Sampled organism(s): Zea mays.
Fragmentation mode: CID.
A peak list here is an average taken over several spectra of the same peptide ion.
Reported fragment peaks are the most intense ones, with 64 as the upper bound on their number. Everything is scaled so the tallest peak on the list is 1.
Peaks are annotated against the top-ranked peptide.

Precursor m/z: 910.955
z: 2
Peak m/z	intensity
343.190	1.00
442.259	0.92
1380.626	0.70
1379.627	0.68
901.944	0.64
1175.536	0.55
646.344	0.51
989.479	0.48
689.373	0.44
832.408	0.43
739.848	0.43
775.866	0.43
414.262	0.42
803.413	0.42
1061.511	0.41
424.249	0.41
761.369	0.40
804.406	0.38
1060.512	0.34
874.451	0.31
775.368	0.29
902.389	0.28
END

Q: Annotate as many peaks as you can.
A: y7 689.37 | y8 +N 803.41 | y9 +A 874.45 | y10 +D 989.48 | y11 +A 1060.51 | y12 +D 1175.54 | y14 +GF 1379.63 | y15^2+ +V 739.85 | y16^2+ +A 775.37 | b4 343.19 | b5 +V 442.26 | b7 +GF 646.34 | b8 +D 761.37 | b9 +A 832.41 | b5-H2O 424.25 | a5 414.26 | a9 804.41 | precursor-H2O^2+ 901.94 | y16^2+ isotope 775.87 | y11 isotope 1061.51 | y14 isotope 1380.63

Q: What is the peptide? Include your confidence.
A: GTLAVGFDADANGDVTAVK, near certain, 99%

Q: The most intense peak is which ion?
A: The peak at m/z 343.190 is assigned to b4, which represents the first 4 residues (GTLA), charge 1+.